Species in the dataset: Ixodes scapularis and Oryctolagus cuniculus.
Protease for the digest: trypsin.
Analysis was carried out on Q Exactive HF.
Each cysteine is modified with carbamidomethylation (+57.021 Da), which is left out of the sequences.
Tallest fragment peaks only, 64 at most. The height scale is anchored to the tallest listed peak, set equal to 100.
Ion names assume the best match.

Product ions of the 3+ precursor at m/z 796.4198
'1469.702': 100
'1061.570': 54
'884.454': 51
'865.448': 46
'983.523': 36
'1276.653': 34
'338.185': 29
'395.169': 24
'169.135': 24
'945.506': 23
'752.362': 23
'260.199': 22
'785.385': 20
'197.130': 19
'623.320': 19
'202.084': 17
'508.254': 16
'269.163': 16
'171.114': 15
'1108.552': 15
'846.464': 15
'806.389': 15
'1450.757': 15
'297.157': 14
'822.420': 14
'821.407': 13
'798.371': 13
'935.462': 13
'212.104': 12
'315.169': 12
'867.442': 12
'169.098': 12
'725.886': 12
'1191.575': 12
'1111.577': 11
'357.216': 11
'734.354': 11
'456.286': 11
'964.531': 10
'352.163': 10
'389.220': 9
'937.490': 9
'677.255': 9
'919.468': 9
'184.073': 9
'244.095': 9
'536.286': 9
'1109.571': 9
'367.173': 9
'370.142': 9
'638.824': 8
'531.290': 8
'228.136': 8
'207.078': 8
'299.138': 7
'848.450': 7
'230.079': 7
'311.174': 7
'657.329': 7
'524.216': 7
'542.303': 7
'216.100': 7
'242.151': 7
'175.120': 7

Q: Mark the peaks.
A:
169.098  b2-NH3
311.174  int NPV
315.169  y3-NH3
389.220  y4
531.290  y10++
536.286  y5
542.303  b5
623.320  y6
657.329  b6
734.354  y7-H2O
752.362  y7
785.385  b7
865.448  y8
884.454  b8
983.523  b9
1061.570  y10
1111.577  b10
1276.653  y12

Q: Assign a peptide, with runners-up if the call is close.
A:
1) KGNLEDQVVQTNPVLESFGNAK, 99%

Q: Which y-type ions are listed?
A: y4, y5, y6, y7, y8, y10 and y12.

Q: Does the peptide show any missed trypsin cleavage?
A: Missed sites: 1, after K1.